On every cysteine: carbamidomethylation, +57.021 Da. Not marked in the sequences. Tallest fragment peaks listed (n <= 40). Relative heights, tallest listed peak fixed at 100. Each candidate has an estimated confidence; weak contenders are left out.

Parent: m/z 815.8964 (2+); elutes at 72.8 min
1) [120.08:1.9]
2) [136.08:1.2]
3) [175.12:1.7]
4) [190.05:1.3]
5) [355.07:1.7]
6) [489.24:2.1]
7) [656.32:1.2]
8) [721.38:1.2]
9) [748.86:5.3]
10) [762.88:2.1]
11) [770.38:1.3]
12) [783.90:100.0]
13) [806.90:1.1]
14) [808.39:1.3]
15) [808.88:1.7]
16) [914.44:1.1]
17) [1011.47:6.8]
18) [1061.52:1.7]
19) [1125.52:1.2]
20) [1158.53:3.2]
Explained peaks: 175.12: y1; 1011.47: y8; 1158.53: y9; 721.38: y11^2; 190.05: b1; 1125.52: b8; 489.24: y4-NH3; 656.32: y10-NH3^2; 783.90: prec-CH4SO^2; 806.90: prec-H2O^2; 120.08: F immonium
Proposed peptide: [+42.0106]-M[+15.9949]LR[+14.0157]FPTCFPSFR
Conf.: 90%
Modified residues: acetylation on the N-terminus, oxidation on M1 and methylation on R3
Theoretical neutral mass: 1629.7796 Da
Precursor mass error: -0.8 ppm
Matched intensity: 87%
Bonds covered: 5 of 11
Protein's organism: Homo sapiens
Measured neutral mass: 1629.778 Da
Order not shown by the fragments: L2-R3, P5-F8, P9-F11

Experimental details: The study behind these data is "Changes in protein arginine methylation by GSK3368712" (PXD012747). Sample source (organism): Homo sapiens. Cleaved with trypsin. Fragmentation was done with HCD.